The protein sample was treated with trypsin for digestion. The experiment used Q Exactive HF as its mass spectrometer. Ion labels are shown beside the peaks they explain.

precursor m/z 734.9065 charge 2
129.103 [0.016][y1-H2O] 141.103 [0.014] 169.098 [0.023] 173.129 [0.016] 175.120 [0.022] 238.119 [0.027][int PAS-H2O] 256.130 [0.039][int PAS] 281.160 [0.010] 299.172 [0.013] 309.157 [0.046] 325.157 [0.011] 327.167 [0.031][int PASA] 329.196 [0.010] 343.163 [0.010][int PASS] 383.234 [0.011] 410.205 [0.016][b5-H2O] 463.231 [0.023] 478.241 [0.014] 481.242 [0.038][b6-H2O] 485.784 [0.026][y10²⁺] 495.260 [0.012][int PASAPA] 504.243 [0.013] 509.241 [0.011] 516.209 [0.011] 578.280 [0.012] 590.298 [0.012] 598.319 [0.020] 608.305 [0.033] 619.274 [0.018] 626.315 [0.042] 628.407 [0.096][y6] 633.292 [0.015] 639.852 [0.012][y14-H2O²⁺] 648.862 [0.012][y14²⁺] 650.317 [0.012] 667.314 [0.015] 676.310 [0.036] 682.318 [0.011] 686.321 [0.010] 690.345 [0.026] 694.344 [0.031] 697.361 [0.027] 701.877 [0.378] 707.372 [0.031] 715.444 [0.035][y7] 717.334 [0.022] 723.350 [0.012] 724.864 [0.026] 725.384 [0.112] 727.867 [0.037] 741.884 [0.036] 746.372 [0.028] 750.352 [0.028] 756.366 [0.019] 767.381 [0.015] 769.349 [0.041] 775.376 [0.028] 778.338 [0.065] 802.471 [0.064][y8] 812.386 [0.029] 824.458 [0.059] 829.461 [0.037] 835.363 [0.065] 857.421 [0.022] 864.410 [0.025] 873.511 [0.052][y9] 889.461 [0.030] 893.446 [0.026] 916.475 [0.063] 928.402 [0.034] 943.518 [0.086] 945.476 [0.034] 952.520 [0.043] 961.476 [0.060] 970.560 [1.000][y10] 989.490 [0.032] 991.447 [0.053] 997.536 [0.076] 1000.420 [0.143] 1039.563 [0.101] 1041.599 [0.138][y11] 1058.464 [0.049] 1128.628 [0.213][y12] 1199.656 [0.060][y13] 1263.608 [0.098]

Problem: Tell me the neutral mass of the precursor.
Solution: From (m/z − 1.00728) × 2 we get 1467.798 Da.

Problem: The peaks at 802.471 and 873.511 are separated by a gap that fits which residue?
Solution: Observed 71.040, residue mass 71.037, matched to alanine (A).

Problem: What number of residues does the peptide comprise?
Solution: The peptide is 16 residues long.

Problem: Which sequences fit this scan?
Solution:
1) ATPASAPASSPSVVVK | 0.99

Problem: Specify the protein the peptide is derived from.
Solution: Putative MYND finger protein (BN1205_084710, B6KKY8, Toxoplasma gondii), residues 306 to 321.

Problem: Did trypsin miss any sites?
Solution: It has none.

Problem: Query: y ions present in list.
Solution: y6, y7, y8, y9, y10, y11, y12, y13 and y14.